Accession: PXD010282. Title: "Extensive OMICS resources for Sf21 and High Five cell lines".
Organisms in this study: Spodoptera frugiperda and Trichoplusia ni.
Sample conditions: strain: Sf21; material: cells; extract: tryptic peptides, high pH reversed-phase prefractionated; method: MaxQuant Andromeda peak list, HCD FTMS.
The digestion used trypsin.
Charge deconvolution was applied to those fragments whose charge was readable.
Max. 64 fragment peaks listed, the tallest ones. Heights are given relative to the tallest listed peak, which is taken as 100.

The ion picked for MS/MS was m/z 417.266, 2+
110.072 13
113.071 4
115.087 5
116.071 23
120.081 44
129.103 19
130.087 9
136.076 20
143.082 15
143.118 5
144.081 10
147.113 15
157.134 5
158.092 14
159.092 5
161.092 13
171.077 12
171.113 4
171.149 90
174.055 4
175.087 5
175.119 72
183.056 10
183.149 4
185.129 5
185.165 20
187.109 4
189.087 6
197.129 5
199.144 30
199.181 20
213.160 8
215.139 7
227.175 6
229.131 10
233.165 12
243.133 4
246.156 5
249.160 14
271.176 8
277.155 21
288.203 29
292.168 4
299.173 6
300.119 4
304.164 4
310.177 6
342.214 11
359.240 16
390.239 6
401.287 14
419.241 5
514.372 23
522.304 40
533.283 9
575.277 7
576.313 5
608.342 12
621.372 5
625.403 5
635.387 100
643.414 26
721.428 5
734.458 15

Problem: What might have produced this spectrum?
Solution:
#1 VVLYLAR (confidence 0.99)

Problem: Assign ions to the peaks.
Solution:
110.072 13 ?
113.071 4 ?
115.087 5 ?
116.071 23 ?
120.081 44 ?
129.103 19 ?
130.087 9 ?
136.076 20 immonium Y
143.082 15 ?
143.118 5 ?
144.081 10 ?
147.113 15 ?
157.134 5 int(LA-CO)
158.092 14 y1-NH3
159.092 5 ?
161.092 13 ?
171.077 12 ?
171.113 4 ?
171.149 90 a2
174.055 4 ?
175.087 5 ?
175.119 72 y1
183.056 10 ?
183.149 4 ?
185.129 5 int(LA)
185.165 20 int(VL-CO)
187.109 4 ?
189.087 6 ?
197.129 5 ?
199.144 30 b2
199.181 20 ?
213.160 8 int(VL)
215.139 7 ?
227.175 6 ?
229.131 10 y2-NH3
233.165 12 ?
243.133 4 ?
246.156 5 y2
249.160 14 int(LY-CO)
271.176 8 ?
277.155 21 int(LY)
288.203 29 ?
292.168 4 ?
299.173 6 ?
300.119 4 ?
304.164 4 ?
310.177 6 ?
342.214 11 y3-NH3
359.240 16 y3
390.239 6 int(LYL)
401.287 14 ?
419.241 5 ?
514.372 23 ?
522.304 40 y4
533.283 9 ?
575.277 7 ?
576.313 5 ?
608.342 12 ?
621.372 5 ?
625.403 5 ?
635.387 100 y5
643.414 26 ?
721.428 5 ?
734.458 15 y6

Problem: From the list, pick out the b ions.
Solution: b2.

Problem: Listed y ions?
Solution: y1, y2, y3, y4, y5 and y6.